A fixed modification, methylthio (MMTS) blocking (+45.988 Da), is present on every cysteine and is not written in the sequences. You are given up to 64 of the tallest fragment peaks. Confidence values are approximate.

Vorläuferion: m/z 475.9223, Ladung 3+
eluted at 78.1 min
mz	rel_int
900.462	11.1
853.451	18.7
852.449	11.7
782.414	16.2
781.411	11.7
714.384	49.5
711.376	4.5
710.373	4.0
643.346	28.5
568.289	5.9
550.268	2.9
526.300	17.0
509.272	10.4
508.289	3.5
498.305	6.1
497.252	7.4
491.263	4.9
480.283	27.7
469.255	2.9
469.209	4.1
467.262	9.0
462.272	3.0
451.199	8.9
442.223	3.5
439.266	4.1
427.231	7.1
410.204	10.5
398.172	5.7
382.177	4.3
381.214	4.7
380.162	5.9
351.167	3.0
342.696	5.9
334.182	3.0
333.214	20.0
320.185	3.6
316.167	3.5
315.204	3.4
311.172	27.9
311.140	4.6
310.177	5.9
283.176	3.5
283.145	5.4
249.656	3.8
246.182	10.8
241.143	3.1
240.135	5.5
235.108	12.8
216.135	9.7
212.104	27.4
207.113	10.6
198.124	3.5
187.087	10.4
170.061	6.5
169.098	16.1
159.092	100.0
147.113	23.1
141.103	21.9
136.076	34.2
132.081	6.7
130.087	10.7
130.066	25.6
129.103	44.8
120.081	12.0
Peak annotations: 159.09 Imm-W, 714.38 y6+, 129.10 y1-H2O+, 136.08 Imm-Y, 643.35 y5+, 311.17 internal PNV, 480.28 y4+, 212.10 internal PN, 147.11 y1+, 333.21 y3+, 526.30 b5+, 235.11 internal AY, 120.08 Imm-F, 900.46 y7+, 246.18 y2+, 130.09 y1-NH3+, 207.11 internal AY-CO, 410.20 b4-NH3+, 509.27 b5-NH3+, 216.14 b2+, 497.25 internal PNVW, 427.23 b4+, 498.31 a5+, 380.16 internal YFS-H2O, 568.29 internal PNVWA, 398.17 internal YFS, 283.15 internal YF-CO, 491.26 y8-H2O++, 311.14 internal YF, 382.18 internal AYF, 469.21 internal AYFS, 439.27 internal KPNV, 508.29 b5-H2O+, 442.22 y7-NH3++, 198.12 b2-H2O+, 315.20 y3-H2O+, 462.27 y4-H2O+
Rank 1: SKPNVWAYFSVK, probability 99%
Modified residues: none
Elemental formula: C69H100N16O17
Monoisotopic mass: 1424.7452 Da
Precursor error: -0.1 ppm
Matched intensity: 72%
Bonds covered: 9 of 11
Residues the ladder does not order: S1-K2, P3-N4

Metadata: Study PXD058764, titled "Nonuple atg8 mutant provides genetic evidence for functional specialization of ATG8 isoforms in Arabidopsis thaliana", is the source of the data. Source organism: Arabidopsis thaliana. Sample conditions: strain: Col-0; material: seedlings, 7-day-old; extract: streptavidin pull-down of biotinylated proteins, on-bead trypsin digest. The protease used was trypsin. These are HCD spectra acquired on Orbitrap Exploris 480.